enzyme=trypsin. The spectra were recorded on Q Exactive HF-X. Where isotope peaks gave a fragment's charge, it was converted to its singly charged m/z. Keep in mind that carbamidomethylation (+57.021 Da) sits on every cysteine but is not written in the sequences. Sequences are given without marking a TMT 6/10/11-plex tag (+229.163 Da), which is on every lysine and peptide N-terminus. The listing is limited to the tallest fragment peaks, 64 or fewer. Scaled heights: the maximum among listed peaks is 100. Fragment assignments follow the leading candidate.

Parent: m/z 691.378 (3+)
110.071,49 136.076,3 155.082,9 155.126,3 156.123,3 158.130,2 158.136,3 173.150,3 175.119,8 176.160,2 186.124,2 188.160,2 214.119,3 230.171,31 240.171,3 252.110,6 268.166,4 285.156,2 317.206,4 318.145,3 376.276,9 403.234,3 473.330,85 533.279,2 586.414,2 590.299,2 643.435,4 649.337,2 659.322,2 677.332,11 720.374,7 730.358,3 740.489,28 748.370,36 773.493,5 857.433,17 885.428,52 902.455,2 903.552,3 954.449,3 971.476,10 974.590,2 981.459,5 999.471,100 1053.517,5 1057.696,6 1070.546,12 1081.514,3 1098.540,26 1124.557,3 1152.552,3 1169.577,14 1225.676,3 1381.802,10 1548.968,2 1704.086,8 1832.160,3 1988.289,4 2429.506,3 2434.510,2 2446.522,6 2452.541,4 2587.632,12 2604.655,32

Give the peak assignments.
mz,ion
110.071,H immonium
136.076,Y immonium
155.082,internal PG
186.124,internal NV-CO
214.119,internal NV
230.171,tag ion
252.110,internal HN
268.166,internal PGI
285.156,internal NVA
317.206,b1
318.145,internal YPG
376.276,y1
473.330,y2
533.279,b3
586.414,y3
590.299,b4
643.435,y4
649.337,a5
659.322,b5-H2O
677.332,b5
720.374,a6
730.358,b6-H2O
740.489,y5
748.370,b6
857.433,a7
885.428,b7
903.552,y6
971.476,a8
974.590,y7
981.459,b8-H2O
999.471,b8
1070.546,a9
1081.514,b9-NH3
1098.540,b9
1152.552,b10-NH3
1169.577,b10

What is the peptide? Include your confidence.
SSEGSAHNVAYPGIPK
P(correct): 0.99
Not ruled out: none

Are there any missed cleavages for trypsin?
Count: 0.

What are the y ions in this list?
y1, y2, y3, y4, y5, y6 and y7.

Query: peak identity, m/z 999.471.
Assignment for m/z 999.471: b8, i.e. the first 8 residues (SSEGSAHN), charge 1+.

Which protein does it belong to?
Histone-lysine N-methyltransferase 2A (KMT2A, Q03164), residues 2315 to 2330.